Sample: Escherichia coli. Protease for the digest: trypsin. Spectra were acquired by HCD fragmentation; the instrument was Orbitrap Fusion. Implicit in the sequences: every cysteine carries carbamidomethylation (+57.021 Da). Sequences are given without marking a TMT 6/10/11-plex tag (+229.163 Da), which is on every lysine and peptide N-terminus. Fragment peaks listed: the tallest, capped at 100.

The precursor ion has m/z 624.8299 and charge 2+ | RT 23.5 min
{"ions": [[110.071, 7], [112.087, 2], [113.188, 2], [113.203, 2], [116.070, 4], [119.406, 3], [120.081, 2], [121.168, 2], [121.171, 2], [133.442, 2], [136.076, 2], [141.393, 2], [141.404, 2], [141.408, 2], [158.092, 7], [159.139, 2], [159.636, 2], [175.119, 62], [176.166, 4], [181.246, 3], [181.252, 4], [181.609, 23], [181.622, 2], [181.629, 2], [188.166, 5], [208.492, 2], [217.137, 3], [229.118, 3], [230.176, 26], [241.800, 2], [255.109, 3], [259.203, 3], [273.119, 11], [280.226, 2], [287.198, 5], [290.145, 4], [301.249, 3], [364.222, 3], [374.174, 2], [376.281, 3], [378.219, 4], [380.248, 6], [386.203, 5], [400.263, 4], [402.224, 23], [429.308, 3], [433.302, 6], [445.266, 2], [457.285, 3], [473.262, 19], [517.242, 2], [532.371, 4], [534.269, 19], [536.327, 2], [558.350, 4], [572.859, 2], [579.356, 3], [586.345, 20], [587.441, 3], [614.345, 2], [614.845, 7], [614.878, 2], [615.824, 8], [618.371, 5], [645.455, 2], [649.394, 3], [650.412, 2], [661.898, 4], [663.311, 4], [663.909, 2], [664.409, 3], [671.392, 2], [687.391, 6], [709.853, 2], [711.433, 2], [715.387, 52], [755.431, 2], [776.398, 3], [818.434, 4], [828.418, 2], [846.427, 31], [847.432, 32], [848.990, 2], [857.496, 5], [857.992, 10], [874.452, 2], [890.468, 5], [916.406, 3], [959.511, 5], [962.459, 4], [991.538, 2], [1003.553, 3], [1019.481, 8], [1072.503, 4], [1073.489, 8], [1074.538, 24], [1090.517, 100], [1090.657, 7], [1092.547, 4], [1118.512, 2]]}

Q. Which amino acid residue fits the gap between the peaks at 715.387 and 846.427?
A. The separation is 131.040, consistent with methionine (M) at residue mass 131.040.

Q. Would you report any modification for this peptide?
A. Negative.

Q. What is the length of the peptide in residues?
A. The peptide has 9 residues.

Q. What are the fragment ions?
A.
112.087 → immonium R-NH3
158.092 → y1-NH3
175.119 → y1
229.118 → LD internal
273.119 → y2-NH3
290.145 → y2
374.174 → LEM internal
386.203 → y3-NH3
402.224 → b2
445.266 → a3
473.262 → b3
517.242 → y4-NH3
534.269 → y4
558.350 → a4
586.345 → b4
615.824 → prec-H2O++
663.311 → y5
687.391 → a5
715.387 → b5
776.398 → y6
818.434 → a6
828.418 → b6-H2O
846.427 → b6
847.432 → y7
959.511 → b7
962.459 → y8
1074.538 → b8

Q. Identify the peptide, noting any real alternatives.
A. GDALEMLDR (confidence 99%)

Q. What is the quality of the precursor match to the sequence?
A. Compared with the calculated m/z (624.8264), the error amounts to +5.6 ppm.

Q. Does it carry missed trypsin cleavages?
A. The peptide contains none.

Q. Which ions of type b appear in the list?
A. b2, b3, b4, b5, b6, b7 and b8.